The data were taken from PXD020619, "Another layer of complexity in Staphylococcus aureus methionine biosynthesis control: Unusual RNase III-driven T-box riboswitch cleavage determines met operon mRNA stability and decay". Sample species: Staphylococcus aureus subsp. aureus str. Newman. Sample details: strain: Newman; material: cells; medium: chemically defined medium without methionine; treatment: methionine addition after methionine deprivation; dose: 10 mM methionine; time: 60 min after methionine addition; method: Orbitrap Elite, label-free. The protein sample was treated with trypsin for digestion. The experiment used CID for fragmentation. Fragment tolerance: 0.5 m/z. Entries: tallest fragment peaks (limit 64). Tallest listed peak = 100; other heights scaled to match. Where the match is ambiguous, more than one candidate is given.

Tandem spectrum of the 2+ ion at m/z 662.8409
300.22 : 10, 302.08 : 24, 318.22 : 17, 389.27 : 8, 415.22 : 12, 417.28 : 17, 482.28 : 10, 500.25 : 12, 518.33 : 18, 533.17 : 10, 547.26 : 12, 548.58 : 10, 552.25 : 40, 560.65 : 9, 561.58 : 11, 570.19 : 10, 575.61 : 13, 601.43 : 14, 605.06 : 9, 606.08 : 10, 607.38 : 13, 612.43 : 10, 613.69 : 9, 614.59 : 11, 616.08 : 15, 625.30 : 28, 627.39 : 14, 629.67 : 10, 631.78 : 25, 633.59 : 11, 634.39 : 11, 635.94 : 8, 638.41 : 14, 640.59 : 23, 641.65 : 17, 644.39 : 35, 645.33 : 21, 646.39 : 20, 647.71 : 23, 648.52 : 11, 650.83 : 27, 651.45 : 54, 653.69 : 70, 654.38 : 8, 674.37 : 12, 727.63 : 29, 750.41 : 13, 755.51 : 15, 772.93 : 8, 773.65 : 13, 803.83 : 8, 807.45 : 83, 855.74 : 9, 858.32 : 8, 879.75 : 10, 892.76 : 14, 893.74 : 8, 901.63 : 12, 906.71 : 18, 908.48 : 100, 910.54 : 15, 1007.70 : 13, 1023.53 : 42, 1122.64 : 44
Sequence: TTDVTGVVHLPEG
Confidence: 0.99
PTMs: none
Molecular formula: C57H93N15O21
Cleavages seen: 10 of 12
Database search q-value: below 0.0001
Source protein: Elongation factor Tu (tuf, A6QEK0)
Protein's organism: Staphylococcus aureus
Observed mass: 1323.667 Da
Order taken from the database: P11-G13
Interpreted peaks: b3-H2O at 300.22, y3 at 302.08, b3 at 318.22, a4 at 389.27, y4 at 415.22, b4 at 417.28, b5-H2O at 500.25, b5 at 518.33, y5 at 552.25, y12++ at 612.43, y6 at 651.45, precursor-H2O++ at 653.69, b7 at 674.37, y7 at 750.41, b8-H2O at 755.51, y8 at 807.45, y9 at 908.48, b9 at 910.54, y10 at 1007.70, b10 at 1023.53, y11 at 1122.64